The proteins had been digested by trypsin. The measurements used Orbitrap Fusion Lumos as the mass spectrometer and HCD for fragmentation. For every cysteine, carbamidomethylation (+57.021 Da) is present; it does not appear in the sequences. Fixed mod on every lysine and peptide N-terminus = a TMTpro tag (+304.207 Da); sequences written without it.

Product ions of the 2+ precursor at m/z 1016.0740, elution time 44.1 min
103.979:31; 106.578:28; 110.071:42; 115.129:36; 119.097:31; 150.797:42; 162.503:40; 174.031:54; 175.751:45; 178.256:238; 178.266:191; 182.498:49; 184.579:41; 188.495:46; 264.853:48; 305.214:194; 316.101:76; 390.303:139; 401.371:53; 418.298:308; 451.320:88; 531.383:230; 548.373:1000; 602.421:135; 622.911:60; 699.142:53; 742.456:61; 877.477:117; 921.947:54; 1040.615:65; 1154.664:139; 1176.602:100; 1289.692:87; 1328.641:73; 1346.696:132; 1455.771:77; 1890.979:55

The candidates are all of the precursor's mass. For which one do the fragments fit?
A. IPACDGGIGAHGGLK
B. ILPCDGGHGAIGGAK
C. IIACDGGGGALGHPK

C, namely IIACDGGGGALGHPK. Count the b and y ions that match: 2 for A, 3 for B and 12 for C.

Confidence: 0.99
What each peak is:
548.373  y2
418.298  b1
531.383  b2
305.214  tag ion
390.303  a1
1154.664  y10
602.421  b3
1346.696  b12
877.477  b5
1176.602  b10
451.320  y1
1289.692  b11
1040.615  y8
742.456  y4
110.071  imm. H